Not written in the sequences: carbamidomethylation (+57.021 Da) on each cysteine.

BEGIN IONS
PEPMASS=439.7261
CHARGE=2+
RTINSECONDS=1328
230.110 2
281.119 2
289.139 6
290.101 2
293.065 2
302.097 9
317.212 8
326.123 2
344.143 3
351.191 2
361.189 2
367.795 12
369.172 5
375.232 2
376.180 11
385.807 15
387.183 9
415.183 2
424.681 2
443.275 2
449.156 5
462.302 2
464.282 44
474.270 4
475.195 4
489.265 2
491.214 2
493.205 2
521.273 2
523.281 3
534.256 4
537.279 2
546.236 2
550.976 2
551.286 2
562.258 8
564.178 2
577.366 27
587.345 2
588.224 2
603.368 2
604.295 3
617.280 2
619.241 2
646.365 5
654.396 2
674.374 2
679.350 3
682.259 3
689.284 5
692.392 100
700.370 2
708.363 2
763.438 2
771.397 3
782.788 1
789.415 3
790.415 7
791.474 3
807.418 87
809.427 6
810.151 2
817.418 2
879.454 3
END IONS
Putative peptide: ADDIFIGK (prob. 99%)
Monoisotopic mass: 877.4545 Da
Mass error: -19.2 ppm
Intensity explained: 63%
Bonds covered: 5 of 7
Ions assigned: y6 at 692.392 | y7 at 807.418 | y4 at 464.282 | y5 at 577.366 | b3 at 302.097 | a4 at 387.183 | y3 at 317.212 | internal DDI at 344.143 | y7-H2O at 789.415 | y6-H2O at 674.374 | b4 at 415.183 | internal DIFI at 489.265

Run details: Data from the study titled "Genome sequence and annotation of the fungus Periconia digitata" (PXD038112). Sample source (organism): Periconia digitata. Experimental condition: strain: Y3 (CNCM I-4278); material: mycelium. The sample was digested using trypsin. Data acquired on timsTOF Pro.